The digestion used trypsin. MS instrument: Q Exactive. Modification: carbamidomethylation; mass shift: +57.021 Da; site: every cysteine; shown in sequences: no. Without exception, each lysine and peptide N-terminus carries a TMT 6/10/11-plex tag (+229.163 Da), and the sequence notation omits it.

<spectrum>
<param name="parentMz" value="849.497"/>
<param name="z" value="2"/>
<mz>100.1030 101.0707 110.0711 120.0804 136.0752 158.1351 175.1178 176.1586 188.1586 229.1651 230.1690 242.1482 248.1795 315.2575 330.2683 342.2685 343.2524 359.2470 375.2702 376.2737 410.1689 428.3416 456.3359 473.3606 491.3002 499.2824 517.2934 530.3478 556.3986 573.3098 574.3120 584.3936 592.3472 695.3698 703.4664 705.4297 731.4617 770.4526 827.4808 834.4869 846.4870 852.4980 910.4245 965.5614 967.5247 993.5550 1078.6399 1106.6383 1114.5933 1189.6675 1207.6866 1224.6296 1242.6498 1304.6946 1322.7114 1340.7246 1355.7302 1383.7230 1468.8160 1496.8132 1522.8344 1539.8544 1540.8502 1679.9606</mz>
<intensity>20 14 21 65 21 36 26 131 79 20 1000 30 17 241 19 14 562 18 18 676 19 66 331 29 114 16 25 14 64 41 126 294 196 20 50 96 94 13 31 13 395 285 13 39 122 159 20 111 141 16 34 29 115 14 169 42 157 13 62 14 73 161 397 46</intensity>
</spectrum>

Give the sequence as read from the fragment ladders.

Precursor at m/z 849.497 and 2+, hence neutral mass 1696.979 Da.

y series read C-terminus first; origin at water plus a proton (19.018):
y1 376.2737: +357.2559 = K(+229.16)
y2 491.3002: +115.0265 = D
y3 592.3472: +101.0470 = T
y4 705.4297: +113.0825 = L/I
y5 852.4980: +147.0683 = F
y6 967.5247: +115.0267 = D
y7 1114.5933: +147.0686 = F
y8 1242.6498: +128.0565 = Q
y9 1355.7302: +113.0804 = L/I
Gap from the last y ion to MH+: 342.26 = L/I with the terminal +229.16

b ions: N-terminus first, starting mass one proton (1.007):
b1 343.2524: +342.2451 = L/I with the terminal +229.16
b2 456.3359: +113.0835 = L/I
b3 584.3936: +128.0577 = Q
b4 731.4617: +147.0681 = F
b5 846.4870: +115.0253 = D
b6 993.5550: +147.0680 = F
b7 1106.6383: +113.0833 = L/I
b8 1207.6866: +101.0483 = T
b9 1322.7114: +115.0248 = D
From the last b ion up to MH+ less water: 357.26 = K(+229.16)

Calculated mass 1696.981 Da; matched peptide LLQFDFLTDK. The mass differences alone cannot distinguish L from I.

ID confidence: 0.99
Annotation: imm Q 101.0707; imm F 120.0804; whole tag 230.1690; internal LQ 242.1482; a1 315.2575; b1 343.2524; y1-NH3 359.2470; y1 376.2737; internal FDF 410.1689; a2 428.3416; b2 456.3359; y2 491.3002; a3 556.3986; b3 584.3936; y3 592.3472; a4 703.4664; y4 705.4297; b4 731.4617; y5-H2O 834.4869; b5 846.4870; y5 852.4980; a6 965.5614; y6 967.5247; b6 993.5550; a7 1078.6399; b7 1106.6383; y7 1114.5933; b8-H2O 1189.6675; b8 1207.6866; y8-H2O 1224.6296; y8 1242.6498; b9-H2O 1304.6946; b9 1322.7114; y9 1355.7302